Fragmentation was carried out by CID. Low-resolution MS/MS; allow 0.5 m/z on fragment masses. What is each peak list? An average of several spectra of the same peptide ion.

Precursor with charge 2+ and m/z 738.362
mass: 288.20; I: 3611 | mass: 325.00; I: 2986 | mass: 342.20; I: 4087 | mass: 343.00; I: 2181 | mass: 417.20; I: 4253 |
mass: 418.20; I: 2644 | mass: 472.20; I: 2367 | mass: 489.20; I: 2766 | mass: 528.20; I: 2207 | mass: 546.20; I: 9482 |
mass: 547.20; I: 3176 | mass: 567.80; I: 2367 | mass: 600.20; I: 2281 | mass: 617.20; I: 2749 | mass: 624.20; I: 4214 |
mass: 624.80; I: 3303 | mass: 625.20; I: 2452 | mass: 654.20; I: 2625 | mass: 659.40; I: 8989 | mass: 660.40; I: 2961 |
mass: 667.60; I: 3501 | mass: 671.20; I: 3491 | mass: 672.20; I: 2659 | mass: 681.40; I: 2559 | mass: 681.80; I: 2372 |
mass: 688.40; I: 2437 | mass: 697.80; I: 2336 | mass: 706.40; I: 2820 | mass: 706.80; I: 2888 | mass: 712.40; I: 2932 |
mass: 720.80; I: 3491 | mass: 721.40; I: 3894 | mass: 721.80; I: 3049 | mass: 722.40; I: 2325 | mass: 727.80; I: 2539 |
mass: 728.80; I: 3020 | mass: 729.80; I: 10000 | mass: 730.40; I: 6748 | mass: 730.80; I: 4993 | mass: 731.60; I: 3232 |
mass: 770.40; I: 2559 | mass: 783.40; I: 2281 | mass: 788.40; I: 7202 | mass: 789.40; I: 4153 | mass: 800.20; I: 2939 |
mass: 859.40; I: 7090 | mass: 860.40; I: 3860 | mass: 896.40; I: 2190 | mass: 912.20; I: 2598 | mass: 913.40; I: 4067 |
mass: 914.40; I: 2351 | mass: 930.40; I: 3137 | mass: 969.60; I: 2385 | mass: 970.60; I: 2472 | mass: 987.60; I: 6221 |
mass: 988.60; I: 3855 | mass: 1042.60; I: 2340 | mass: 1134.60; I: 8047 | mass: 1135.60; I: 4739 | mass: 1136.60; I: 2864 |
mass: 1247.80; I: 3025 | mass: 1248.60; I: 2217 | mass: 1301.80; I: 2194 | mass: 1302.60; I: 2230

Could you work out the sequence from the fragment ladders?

At charge 2+, a precursor m/z of 738.362 gives a neutral mass of 1474.709 Da.

y ions, from the C-terminus, starting at water plus a proton (19.018):
y2 288.20: +269.18 = a mass that would fit L/I + R
y3 417.20: +129.00 = E
y4 546.20: +129.00 = E
y5 659.40: +113.20 = L/I
y6 788.40: +129.00 = E
y7 859.40: +71.00 = A
y8 987.60: +128.20 = K/Q
y9 1134.60: +147.00 = tentatively F, or M(+15.99)
y10 1247.80: +113.20 = L/I
Last y -> MH+ (whole peptide): 227.92 = a mass that would fit D + L/I, or E + V, or M + P, or N + N

From a start of one proton (1.007), the b ions read from the N-terminal end:
b? 342.20: +341.19 = a gap of unknown composition
b? 489.20: +147.00 = tentatively F, or M(+15.99)
b? 617.20: +128.00 = K/Q
b? 688.40: +71.20 = A
b? 930.40: +242.00 = a mass that would fit E + L/I, or K/Q + N

Result: [gap 227.92]L[gap 147.00](K/Q)AELEE[gap 269.18], incomplete where a mass is shown. L is written for L/I.

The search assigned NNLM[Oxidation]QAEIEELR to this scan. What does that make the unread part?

227.92 Da is NN, whose residues add up to 228.086.
147.00 Da is M[Oxidation], whose residues add up to 147.035.
269.18 Da is LR, whose residues add up to 269.185.
Total: 1474.709 Da calculated, 1474.709 Da from the precursor.

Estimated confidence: very strong
Matched peaks:
y2	288.20
b3	342.20
y3	417.20
b4-NH3	472.20
b4	489.20
y4-H2O	528.20
y4	546.20
y4 isotope	547.20
y9++	567.80
b5-NH3	600.20
b5	617.20
y10++	624.80
y5	659.40
y5 isotope	660.40
y11++	681.40
b6	688.40
y6-H2O	770.40
y6	788.40
y6 isotope	789.40
y7	859.40
y7 isotope	860.40
b8	930.40
y8	987.60
y8 isotope	988.60
y9	1134.60
y9 isotope	1135.60
y10	1247.80